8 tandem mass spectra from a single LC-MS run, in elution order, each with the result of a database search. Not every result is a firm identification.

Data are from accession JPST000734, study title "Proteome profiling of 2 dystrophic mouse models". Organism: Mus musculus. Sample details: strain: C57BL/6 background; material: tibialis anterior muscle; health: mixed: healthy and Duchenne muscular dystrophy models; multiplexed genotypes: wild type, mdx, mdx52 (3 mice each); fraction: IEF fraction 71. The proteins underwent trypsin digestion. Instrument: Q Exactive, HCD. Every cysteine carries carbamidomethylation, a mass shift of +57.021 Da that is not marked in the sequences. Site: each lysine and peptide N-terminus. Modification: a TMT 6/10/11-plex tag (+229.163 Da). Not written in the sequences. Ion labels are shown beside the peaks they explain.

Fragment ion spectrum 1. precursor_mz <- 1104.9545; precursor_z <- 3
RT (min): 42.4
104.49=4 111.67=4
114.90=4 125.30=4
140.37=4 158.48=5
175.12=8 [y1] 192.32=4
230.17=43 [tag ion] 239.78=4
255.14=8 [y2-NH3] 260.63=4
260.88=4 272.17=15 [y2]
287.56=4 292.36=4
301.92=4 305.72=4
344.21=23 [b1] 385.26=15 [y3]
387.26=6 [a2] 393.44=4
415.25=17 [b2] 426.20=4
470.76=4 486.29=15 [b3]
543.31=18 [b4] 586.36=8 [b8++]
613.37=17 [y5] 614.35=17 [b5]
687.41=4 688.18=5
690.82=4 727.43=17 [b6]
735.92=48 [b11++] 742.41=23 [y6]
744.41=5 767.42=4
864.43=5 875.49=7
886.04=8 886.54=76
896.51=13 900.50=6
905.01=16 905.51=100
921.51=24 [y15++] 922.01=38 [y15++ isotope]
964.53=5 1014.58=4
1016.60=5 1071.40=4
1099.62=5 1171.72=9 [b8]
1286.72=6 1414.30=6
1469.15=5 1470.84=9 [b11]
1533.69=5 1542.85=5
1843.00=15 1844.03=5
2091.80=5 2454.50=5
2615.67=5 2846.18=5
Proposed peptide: NAAGAISKPSDSTGPITAKDEVELPR isolated at M+1 [almost certain]
Modifications: only the fixed ones; Matched intensity: 48%; Protein: Titin (Ttn, A2ASS6); Species: Mus musculus

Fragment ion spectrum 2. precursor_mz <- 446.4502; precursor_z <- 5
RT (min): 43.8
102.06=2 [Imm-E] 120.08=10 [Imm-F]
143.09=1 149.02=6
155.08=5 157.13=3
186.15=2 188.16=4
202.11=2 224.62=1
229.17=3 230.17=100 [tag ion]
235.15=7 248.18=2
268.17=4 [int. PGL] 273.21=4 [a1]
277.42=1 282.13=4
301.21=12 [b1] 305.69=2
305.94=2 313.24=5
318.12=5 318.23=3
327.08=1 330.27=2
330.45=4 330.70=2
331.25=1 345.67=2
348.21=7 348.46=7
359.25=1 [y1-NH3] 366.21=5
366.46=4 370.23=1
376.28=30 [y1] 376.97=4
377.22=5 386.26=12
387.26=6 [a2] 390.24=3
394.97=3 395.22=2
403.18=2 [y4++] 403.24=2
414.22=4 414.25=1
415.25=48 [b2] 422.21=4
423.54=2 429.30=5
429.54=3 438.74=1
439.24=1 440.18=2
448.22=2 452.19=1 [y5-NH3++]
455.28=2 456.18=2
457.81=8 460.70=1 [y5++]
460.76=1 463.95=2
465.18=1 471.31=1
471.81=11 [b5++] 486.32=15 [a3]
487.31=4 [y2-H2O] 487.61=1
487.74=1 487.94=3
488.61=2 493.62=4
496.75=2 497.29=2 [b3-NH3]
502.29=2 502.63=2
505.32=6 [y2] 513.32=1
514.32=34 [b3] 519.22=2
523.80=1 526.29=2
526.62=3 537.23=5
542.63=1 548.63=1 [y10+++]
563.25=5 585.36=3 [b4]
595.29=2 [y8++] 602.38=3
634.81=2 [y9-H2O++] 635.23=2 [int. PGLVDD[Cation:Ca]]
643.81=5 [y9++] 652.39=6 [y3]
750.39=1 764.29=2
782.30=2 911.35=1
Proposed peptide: ANVAKPGLVDDFEK and a calcium ion in place of two protons (+37.947 Da), position not fixed by the fragments [highly likely]
Protein: ATP synthase peripheral stalk subunit d, mitochondrial (Atp5pd, Q9DCX2); Species: Mus musculus

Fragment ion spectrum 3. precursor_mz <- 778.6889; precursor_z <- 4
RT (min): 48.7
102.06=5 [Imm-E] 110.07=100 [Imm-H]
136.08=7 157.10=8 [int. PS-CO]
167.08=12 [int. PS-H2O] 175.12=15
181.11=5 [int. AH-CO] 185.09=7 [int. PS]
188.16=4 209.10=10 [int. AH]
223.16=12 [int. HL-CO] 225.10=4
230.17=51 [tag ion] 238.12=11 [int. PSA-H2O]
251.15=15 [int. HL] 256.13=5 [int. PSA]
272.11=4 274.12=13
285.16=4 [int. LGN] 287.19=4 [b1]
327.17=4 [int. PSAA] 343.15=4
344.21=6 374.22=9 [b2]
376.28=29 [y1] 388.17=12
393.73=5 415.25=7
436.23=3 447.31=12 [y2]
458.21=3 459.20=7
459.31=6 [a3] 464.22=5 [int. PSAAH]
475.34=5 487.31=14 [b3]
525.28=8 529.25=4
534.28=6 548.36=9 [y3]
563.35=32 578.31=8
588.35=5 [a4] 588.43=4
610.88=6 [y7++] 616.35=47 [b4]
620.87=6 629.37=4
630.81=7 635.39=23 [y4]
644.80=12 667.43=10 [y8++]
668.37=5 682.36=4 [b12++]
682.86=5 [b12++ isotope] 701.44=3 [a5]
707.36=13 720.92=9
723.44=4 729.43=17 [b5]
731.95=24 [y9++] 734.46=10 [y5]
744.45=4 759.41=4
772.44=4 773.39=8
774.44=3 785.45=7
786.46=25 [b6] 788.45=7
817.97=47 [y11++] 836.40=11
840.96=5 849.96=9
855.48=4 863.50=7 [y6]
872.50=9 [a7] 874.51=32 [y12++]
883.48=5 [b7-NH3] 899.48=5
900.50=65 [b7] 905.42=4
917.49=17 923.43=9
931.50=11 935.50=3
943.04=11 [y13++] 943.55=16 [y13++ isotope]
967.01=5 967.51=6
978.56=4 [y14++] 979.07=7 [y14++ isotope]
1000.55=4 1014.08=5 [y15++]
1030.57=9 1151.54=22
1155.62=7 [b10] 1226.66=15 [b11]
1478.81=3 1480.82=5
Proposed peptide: GSLELGNPSAAHLGDELKEVSTAK isolated at M+1 [almost certain]
Modifications: only the fixed ones; Matched intensity: 65%; Protein: Supervillin (Svil, Q8K4L3); Species: Mus musculus

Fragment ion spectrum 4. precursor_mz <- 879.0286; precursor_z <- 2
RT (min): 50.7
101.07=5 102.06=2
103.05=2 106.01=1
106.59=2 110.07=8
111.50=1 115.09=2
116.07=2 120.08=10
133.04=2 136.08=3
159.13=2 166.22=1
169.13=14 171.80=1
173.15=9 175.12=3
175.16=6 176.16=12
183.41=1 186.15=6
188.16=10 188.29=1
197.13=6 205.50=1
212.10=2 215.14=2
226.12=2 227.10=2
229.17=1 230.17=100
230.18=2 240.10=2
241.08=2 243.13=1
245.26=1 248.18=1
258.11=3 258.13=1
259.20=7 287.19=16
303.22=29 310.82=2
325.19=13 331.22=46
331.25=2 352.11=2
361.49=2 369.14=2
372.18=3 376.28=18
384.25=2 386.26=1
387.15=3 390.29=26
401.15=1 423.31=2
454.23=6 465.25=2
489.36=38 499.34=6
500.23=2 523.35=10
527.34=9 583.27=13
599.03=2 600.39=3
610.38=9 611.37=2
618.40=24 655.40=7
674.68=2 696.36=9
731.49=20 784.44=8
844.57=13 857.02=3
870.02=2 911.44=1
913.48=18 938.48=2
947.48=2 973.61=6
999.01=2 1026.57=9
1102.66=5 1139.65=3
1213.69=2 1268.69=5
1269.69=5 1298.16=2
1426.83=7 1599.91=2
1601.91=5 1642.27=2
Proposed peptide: no reliable match

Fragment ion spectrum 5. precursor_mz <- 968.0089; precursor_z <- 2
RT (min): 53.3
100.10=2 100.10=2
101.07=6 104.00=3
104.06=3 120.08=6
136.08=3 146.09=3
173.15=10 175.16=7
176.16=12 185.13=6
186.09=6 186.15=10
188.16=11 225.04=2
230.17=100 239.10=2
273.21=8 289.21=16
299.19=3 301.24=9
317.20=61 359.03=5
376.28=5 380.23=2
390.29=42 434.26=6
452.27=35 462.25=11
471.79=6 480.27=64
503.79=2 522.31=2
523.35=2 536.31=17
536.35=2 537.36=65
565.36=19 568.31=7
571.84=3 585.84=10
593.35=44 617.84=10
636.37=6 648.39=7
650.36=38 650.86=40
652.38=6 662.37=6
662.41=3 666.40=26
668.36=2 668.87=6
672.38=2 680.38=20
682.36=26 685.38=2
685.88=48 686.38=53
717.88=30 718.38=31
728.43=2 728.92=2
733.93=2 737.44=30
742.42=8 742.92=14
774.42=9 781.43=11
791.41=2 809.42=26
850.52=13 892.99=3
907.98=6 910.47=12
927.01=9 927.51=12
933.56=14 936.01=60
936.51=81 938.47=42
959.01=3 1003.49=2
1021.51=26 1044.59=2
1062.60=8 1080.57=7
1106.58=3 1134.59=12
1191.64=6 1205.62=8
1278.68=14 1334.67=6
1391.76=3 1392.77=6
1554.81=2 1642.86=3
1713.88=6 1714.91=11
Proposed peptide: none found

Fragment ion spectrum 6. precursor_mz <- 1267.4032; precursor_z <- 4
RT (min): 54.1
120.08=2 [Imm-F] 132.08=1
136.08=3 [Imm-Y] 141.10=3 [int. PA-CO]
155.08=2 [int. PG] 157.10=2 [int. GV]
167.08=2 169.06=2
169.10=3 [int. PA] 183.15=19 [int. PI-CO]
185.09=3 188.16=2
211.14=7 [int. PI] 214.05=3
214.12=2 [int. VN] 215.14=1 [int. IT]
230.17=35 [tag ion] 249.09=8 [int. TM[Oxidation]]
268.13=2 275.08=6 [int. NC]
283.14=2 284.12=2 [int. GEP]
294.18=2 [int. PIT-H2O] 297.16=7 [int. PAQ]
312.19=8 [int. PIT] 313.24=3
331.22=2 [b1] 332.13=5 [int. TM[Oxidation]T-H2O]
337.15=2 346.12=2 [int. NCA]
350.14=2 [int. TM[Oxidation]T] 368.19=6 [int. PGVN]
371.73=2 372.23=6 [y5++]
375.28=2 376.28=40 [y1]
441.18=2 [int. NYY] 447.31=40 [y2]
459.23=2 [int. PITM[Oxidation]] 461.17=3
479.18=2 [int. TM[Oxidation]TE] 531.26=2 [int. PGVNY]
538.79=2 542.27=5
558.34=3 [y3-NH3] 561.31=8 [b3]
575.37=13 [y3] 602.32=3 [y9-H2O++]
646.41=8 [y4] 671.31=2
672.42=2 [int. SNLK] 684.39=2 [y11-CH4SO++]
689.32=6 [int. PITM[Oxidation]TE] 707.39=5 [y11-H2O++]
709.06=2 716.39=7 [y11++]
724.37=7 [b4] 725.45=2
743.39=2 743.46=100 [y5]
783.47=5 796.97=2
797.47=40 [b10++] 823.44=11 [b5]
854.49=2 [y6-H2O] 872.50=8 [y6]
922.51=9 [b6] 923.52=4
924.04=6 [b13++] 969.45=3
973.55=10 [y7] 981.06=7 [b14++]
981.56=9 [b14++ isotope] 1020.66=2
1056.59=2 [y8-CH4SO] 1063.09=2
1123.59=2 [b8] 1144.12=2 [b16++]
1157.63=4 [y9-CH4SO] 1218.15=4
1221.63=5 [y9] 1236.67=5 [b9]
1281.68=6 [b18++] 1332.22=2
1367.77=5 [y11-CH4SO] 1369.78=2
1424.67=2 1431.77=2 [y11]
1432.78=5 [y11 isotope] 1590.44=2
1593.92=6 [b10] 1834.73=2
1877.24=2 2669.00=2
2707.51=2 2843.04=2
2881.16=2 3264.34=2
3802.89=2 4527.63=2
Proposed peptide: TTEYVVSNLKPGVNYYFQVSAVNCAGQGEPITM[Oxidation]TEPAQAK isolated at M+1 [highly likely]; else TTEYVVSNLKPGVNYYFQVSAVN[Deamidated]CAGQGEPITM[Oxidation]TEPAQAK [less likely]
Either deamidation, or the instrument picked a heavier isotope.
Modifications: oxidation on M33; Matched intensity: 86%; Protein: Titin (Ttn, A2ASS6); Species: Mus musculus

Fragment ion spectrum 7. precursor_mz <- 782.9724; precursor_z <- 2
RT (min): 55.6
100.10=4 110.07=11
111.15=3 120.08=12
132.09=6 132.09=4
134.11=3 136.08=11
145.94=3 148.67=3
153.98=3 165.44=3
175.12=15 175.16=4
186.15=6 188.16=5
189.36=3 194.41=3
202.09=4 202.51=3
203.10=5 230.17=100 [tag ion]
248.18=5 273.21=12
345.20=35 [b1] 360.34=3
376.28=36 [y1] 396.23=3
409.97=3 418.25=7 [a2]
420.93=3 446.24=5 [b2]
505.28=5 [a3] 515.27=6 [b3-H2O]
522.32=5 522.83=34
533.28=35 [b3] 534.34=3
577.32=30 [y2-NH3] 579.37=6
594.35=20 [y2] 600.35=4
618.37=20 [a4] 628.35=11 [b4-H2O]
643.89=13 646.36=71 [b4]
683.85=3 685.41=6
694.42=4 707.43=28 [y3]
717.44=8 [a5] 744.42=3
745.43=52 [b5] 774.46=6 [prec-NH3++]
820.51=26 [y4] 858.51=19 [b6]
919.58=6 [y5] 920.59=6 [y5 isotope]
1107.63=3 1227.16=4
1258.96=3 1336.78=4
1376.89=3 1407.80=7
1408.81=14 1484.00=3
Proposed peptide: DTSLVILW[Dioxidation]K [highly likely]
Modifications: dioxidation on W8; Matched intensity: 67%; Protein: Myomesin 2 (Myom2, Q14BI5); Species: Mus musculus

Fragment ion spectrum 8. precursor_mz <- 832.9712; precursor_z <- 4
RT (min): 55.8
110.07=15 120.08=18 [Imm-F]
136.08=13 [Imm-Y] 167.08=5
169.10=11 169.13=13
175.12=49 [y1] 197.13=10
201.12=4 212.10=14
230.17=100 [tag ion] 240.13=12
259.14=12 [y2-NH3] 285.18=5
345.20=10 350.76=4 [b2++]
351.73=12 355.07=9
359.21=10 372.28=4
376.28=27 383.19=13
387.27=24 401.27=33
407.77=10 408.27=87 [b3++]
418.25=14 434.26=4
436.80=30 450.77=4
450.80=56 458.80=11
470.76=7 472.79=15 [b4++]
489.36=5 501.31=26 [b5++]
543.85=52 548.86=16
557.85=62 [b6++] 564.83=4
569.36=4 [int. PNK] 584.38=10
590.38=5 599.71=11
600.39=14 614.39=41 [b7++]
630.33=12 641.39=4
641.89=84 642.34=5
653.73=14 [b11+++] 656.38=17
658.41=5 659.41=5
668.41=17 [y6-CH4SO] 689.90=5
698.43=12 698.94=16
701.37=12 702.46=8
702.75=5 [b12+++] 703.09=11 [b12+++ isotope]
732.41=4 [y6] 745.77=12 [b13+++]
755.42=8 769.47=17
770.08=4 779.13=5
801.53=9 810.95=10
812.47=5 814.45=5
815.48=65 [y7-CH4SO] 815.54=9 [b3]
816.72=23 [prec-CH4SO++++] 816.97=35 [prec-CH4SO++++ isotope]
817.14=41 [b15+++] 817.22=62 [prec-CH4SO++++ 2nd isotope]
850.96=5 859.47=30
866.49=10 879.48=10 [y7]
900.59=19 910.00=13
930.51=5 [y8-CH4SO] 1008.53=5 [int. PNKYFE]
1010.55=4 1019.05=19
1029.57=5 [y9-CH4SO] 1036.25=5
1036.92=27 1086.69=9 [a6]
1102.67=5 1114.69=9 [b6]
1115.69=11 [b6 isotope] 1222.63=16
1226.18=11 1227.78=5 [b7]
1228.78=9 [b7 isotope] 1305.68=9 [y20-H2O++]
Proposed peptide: LKDEGLLPNKYFEVDFPM[Oxidation]IVTR isolated at M+1 [highly likely]; else LKDEGLLPNKYFEVDFP[Oxidation]MIVTR isolated at M+1 [less likely]; else LKDEGLLPN[Deamidated]KYFEVDFPM[Oxidation]IVTR [less likely]
Modifications: oxidation on M18; Matched intensity: 47%; Protein: Leucine carboxyl methyltransferase 1 (Lcmt1, A2RTH5); Species: Mus musculus